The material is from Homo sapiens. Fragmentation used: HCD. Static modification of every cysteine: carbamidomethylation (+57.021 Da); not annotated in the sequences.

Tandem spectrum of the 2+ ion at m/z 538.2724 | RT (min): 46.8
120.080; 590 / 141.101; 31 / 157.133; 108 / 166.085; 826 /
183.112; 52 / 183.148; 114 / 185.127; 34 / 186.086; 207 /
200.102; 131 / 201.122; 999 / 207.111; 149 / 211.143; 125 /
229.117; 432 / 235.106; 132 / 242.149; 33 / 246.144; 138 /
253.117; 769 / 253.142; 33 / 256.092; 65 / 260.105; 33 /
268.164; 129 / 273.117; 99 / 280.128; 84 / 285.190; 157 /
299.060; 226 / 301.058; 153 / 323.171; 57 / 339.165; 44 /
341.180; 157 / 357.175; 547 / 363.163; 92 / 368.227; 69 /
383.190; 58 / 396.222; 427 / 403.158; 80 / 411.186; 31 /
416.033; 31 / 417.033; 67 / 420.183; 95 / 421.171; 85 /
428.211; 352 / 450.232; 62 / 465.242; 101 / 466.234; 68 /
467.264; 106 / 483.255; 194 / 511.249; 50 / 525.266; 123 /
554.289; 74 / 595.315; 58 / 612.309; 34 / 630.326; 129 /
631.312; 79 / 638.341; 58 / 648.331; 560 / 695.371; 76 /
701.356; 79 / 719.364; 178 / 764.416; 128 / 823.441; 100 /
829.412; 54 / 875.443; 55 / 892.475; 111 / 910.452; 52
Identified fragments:
- y1, 166.085
- y2, 253.117
- y6, 648.331
- y7, 719.364
- b2, 229.117
- b3, 357.175
- b4, 428.211
- b5, 525.266
- b6, 638.341
- b7, 695.371
- b9, 910.452
- y2-H2O, 235.106
- y3-H2O, 363.163
- y4-H2O, 420.183
- y4-NH3, 421.171
- y6-H2O, 630.326
- y6-NH3, 631.312
- y7-H2O, 701.356
- y8-H2O, 829.412
- b3-H2O, 339.165
- b4-NH3, 411.186
- a2, 201.122
- int(PL-CO), 183.148
- int(GQ), 186.086
- int(QA), 200.102
- int(PL), 211.143
- int(LQ), 242.149
- int(PLG), 268.164
- int(GQS), 273.117
- int(PLGQ), 396.222
- int(PLGQS), 483.255
- immonium F, 120.080
Shortlist:
#1 DLQAPLGQSF - near certain, 99%
Modified residues: none
Formula: C48H74N12O16
Calculated monoisotopic mass: 1074.5346 Da
Share of listed intensity explained: 74%
Source protein: Macrosialin (CD68, P34810)
Protein positions: 266-275
Order not shown by the fragments: D1-L2